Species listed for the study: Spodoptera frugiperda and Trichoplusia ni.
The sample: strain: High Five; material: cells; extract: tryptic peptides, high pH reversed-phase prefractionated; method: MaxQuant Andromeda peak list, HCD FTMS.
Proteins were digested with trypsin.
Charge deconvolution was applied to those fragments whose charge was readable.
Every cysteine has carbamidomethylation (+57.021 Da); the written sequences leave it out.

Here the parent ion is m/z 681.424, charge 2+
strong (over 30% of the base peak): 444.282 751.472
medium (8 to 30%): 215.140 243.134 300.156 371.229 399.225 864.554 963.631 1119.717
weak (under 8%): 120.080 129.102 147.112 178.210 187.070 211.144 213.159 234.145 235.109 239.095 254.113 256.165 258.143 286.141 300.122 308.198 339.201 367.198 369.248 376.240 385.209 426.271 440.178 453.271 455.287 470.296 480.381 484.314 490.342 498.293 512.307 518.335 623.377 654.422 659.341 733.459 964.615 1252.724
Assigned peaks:
147.11	y1 +K
234.15	y2 +S
444.28	y4 +PL
654.42	y6 +PI
751.47	y7 +P
376.24	y7 2+
864.55	y8 +L
963.63	y9 +V
1119.72	y11 +GV
243.13	b2 +LE
300.16	b3 +G
399.23	b4 +V
498.29	b5 +V
129.10	y1-H2O
426.27	y4-H2O
733.46	y7-H2O
215.14	a2
371.23	a4
470.30	a5
187.07	internal EG
211.14	internal LP
213.16	internal VL
256.17	internal GVV
286.14	internal EGV
308.20	internal LPP
369.25	internal GVVL
385.21	internal EGVV
518.34	internal PPIPL
Matches:
#1 LEGVVLPPIPLSK (0.99)
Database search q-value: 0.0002
Source protein: Integrator complex subunit 7 (LOC113499914, A0A7E5W6S5)
Protein positions: 844-856
Organism: Trichoplusia ni
Measured neutral mass: 1360.833 Da